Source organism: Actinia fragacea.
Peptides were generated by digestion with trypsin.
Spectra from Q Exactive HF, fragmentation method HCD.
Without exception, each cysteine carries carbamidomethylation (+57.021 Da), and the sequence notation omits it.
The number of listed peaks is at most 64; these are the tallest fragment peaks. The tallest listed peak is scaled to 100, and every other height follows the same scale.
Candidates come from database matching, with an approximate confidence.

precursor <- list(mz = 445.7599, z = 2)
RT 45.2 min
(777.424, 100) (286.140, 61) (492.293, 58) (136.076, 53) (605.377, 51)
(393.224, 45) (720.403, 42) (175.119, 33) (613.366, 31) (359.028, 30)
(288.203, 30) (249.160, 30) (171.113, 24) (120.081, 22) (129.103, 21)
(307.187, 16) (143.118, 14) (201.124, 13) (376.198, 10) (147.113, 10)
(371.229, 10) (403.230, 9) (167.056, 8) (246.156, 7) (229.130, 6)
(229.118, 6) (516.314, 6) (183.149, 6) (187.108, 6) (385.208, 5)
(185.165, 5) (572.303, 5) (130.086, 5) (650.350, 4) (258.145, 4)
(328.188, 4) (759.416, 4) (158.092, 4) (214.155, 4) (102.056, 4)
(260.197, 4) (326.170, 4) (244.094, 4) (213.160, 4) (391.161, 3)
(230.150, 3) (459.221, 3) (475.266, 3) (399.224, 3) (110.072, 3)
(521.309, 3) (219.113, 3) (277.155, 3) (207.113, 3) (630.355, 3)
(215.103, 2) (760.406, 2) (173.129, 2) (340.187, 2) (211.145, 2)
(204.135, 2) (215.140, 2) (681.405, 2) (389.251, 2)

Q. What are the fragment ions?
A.
- y7, 777.424
- b3, 286.140
- y4, 492.293
- y5, 605.377
- y3, 393.224
- y6, 720.403
- y1, 175.119
- b2, 171.113
- imm. F, 120.081
- a2, 143.118
- int(DL-CO), 201.124
- y3-NH3, 376.198
- a4, 371.229
- y2, 246.156
- y2-NH3, 229.130
- int(DL), 229.118
- int(GDLV), 385.208
- int(LV-CO), 185.165
- a3, 258.145
- int(DLV), 328.188
- y7-H2O, 759.416
- y1-NH3, 158.092
- int(LV), 213.160
- y4-NH3, 475.266
- b4, 399.224
- int(FA), 219.113
- y7-NH3, 760.406

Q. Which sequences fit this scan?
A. {"LGDLVFAR": "near certain"}

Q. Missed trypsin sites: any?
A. No missed sites.

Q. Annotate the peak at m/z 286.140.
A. The peak at m/z 286.140 is assigned to b3, which represents the first 3 residues (LGD), charge 1+.